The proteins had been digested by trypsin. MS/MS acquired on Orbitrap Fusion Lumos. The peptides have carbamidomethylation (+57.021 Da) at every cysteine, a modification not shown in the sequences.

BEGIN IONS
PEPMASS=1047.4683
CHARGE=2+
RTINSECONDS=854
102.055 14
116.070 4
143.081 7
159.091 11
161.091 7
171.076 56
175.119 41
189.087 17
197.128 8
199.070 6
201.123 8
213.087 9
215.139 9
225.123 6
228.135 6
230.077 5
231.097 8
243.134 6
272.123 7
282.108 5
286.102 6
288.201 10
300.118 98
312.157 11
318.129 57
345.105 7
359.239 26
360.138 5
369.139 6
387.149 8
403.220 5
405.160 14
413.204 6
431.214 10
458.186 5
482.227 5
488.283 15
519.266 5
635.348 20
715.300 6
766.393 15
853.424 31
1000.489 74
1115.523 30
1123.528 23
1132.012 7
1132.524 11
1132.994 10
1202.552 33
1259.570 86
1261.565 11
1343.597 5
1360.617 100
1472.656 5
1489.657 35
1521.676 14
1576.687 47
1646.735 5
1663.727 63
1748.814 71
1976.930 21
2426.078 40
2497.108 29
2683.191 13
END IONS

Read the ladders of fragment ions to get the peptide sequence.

Given a precursor m/z of 1047.4683 and a charge of 2+, the neutral mass equals 2092.922 Da.

For the y series, read from the C-terminus and start from water plus a proton (19.018):
y1 175.119: +156.101 = R
y2 288.201: +113.082 = L/I
y3 359.239: +71.038 = A
y4 488.283: +129.044 = E
y5 635.348: +147.065 = F
y6 766.393: +131.045 = M
y7 853.424: +87.031 = S
y8 1000.489: +147.065 = F
y9 1115.523: +115.034 = D
y10 1202.552: +87.029 = S
y11 1259.570: +57.018 = G
y12 1360.617: +101.047 = T
y13 1489.657: +129.040 = E
y14 1576.687: +87.030 = S
y15 1663.727: +87.040 = S
The last y ion falls 430.20 short of MH+, which corresponds to a gap, left open

b ladder from the N-terminus, baseline proton = 1.007:
b2 189.087: +188.080 = tentatively G + M, or S + T, order unknown
b3 318.129: +129.042 = E
b4 431.214: +113.085 = L/I

What the steps support is <gap 188.080>ELSSETGSDFSMFEALR; they leave the rest open. L stands for leucine or isoleucine, which have the same mass.

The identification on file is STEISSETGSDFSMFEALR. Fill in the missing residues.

ST accounts for the 188.080 gap (calc. 188.080).
The whole peptide comes to 2092.926 Da, against 2092.922 measured.

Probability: 99%
Fragment assignments: imm E 102.055; a2 161.091; b2-H2O 171.076; y1 175.119; b2 189.087; IS internal 201.123; TE-H2O internal 213.087; EI-CO internal 215.139; EI-H2O internal 225.123; TE internal 231.097; EI internal 243.134; y2 288.201; b3-H2O 300.118; b3 318.129; y3 359.239; a4 403.220; SSET internal 405.160; b4-H2O 413.204; b4 431.214; y4 488.283; y5 635.348; y6 766.393; y7 853.424; y8 1000.489; y9 1115.523; y10 1202.552; y11 1259.570; y12-NH3 1343.597; y12 1360.617; y13 1489.657; y14 1576.687; y15 1663.727